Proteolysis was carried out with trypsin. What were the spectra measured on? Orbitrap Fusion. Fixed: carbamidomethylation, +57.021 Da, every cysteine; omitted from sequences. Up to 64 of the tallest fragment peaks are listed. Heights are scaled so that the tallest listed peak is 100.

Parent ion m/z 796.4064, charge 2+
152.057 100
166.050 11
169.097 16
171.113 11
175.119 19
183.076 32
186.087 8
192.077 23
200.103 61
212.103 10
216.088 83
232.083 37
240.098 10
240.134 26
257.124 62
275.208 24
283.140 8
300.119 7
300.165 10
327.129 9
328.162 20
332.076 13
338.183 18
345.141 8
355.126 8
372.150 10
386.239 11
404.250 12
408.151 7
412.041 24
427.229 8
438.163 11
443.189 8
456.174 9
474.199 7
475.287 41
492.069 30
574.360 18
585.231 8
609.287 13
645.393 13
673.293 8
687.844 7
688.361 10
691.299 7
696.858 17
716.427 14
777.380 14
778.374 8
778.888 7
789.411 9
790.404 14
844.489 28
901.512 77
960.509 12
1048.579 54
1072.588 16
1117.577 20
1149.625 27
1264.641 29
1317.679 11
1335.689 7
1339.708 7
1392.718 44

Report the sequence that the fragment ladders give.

The precursor is at m/z 796.4064, its charge is 2+, and its neutral mass is 1590.798 Da.

y series, C-terminal end first, starting from the mass of water plus a proton (19.018):
y2 275.208: +256.190 = perhaps K + K
y3 404.250: +129.042 = E
y4 475.287: +71.037 = A
y5 574.360: +99.073 = V
y6 645.393: +71.033 = A
y7 716.427: +71.034 = A
y 844.489: +128.062 = a mass that would fit Q, or A + G
y 901.512: +57.023 = G
y 1048.579: +147.067 = F
y 1149.625: +101.046 = T
y 1264.641: +115.016 = D
y 1335.689: +71.048 = A
y 1392.718: +57.029 = G
Last y ion to whole peptide (MH+): 199.09 = a mass that would fit A + Q

Start at 1.007 (a proton) and follow the b series from the N-terminus:
b2 200.103: +199.096 = a mass that would fit A + Q
b3 257.124: +57.021 = G
b4 328.162: +71.038 = A
b5 443.189: +115.027 = D
b7 691.299: +248.110 = a mass that would fit F + T

What the steps support is [199.096]GADTFG[128.062]AAVAE[256.190]; they leave the rest open.

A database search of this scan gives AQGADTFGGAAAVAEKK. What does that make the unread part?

- AQ: calculated 199.096, observed 199.096
- GA: calculated 128.059, observed 128.062
- KK: calculated 256.190, observed 256.190
Whole peptide: calculated 1590.800 Da, measured 1590.798.

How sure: 0.99
Peak annotations:
  171.113 AV internal
  183.076 b2-NH3
  186.087 QG internal
  200.103 b2
  240.098 b3-NH3
  257.124 b3
  275.208 y2
  300.165 a4
  328.162 b4
  345.141 GADT internal
  372.150 QGAD internal
  386.239 y3-H2O
  404.250 y3
  443.189 b5
  475.287 y4
  574.360 y5
  645.393 y6
  673.293 b7-H2O
  691.299 b7
  696.858 y15++
  716.427 y7
  844.489 y9
  901.512 y10
  1048.579 y11
  1149.625 y12
  1264.641 y13
  1317.679 y14-H2O
  1335.689 y14
  1392.718 y15